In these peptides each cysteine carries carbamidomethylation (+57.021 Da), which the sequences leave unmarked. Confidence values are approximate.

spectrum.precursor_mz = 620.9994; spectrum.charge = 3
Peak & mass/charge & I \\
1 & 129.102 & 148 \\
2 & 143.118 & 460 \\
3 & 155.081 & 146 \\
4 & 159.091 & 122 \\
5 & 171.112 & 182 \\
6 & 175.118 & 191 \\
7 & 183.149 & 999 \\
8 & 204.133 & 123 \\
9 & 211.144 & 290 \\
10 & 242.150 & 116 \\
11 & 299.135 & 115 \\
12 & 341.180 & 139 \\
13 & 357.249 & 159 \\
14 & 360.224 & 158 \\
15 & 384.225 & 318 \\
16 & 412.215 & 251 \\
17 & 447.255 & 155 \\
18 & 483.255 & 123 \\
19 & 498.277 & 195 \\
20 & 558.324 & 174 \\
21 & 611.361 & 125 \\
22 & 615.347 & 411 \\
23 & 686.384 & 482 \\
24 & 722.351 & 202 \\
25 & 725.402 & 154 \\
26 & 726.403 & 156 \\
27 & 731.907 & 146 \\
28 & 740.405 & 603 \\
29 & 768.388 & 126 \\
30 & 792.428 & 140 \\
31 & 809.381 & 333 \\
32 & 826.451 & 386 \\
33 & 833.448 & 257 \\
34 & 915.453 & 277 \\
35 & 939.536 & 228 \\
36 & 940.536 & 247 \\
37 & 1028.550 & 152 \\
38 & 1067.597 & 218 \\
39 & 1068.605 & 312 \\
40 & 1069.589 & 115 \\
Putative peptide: SPDKPVGSFLFAGPTGVGK (prob. 0.99)
Theoretical neutral mass: 1859.9781 Da; Error: -1.0 ppm; Intensity explained: 28%; Backbone bonds with an ion: 9 of 18; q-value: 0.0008
Identified fragments: {"129.102": "y1-H2O+", "204.133": "y2+", "341.180": "b7++", "360.224": "y4+", "412.215": "int PTGVG", "558.324": "y6+", "615.347": "y7+", "686.384": "y8+", "768.388": "b8+", "833.448": "y9+", "915.453": "b9+", "1028.550": "b10+"}

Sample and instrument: The peptides come from proteins digested with trypsin. Peptides were fragmented with HCD and the spectra were recorded on Q Exactive.